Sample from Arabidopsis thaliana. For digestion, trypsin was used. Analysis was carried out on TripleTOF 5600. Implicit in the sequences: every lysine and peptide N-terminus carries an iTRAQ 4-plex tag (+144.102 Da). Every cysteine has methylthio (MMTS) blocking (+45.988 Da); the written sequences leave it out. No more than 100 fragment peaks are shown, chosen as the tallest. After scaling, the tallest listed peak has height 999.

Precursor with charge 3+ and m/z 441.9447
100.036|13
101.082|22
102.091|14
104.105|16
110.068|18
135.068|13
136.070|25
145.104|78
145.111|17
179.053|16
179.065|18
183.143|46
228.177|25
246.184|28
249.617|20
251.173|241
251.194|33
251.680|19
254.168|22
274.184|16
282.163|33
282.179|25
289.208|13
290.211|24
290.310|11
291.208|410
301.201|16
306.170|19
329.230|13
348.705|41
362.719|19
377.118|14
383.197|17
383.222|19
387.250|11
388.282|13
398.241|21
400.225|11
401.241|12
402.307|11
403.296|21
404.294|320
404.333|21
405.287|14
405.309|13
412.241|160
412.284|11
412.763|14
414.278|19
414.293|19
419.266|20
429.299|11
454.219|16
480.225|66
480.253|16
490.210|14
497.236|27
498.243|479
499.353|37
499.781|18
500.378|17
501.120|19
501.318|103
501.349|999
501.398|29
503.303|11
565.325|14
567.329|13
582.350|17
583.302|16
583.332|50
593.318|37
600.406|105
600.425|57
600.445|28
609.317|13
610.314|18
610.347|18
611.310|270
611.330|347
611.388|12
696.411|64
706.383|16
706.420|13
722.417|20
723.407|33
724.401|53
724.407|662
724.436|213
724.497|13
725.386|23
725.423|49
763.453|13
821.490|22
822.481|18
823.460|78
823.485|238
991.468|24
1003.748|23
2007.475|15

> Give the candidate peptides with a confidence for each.
HTDLIVPLK
Chance of being right: 99%
Next best: n/a

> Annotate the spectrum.
501.349 = y3, 724.407 = b5, 498.243 = b3, 611.330 = b4, 404.294 = y2, 823.485 = b6, 412.241 = b6++, 480.225 = b3-H2O, 600.425 = y4, 583.332 = a4, 593.318 = b4-H2O, 282.163 = b1, 306.170 = b4++, 383.222 = b2, 274.184 = y1-NH3, 405.287 = y6-NH3++